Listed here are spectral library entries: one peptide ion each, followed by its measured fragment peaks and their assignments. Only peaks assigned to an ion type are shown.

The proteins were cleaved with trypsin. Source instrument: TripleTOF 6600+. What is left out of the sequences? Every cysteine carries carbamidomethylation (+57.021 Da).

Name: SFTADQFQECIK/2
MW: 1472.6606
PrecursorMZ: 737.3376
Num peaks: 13
120.081 14 immonium F
173.092 21 internal TA
207.114 50 a2
260.198 14 y2
389.183 18 b4-H2O
549.274 15 y4
620.290 14 y10^2
677.323 43 y5
728.827 14 precursor-NH3^2
952.459 21 y7
1067.478 100 y8
1138.508 29 y9
1239.571 14 y10
Certainty: 0.99

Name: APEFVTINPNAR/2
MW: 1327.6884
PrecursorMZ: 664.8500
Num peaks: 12
120.081 36 immonium F
141.100 27 a2
175.118 18 y1
298.138 36 b3
544.275 36 b5
571.291 18 y5
629.343 37 y11^2
684.385 27 y6
785.428 100 y7
884.479 27 y8
1031.560 36 y9
1160.595 18 y10
Certainty: 0.99

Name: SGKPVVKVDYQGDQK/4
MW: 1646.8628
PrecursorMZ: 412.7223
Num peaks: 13
129.102 41 y1-H2O
130.088 9 y1-NH3
136.075 41 immonium Y
258.146 41 y2-NH3
275.172 23 y2
447.220 100 y4
469.282 23 b5
537.305 27 b10^2
558.261 36 y5-NH3
568.346 27 b6
638.390 14 internal PVVKVD
679.850 14 y12-NH3^2
910.538 33 b9
Certainty: 0.99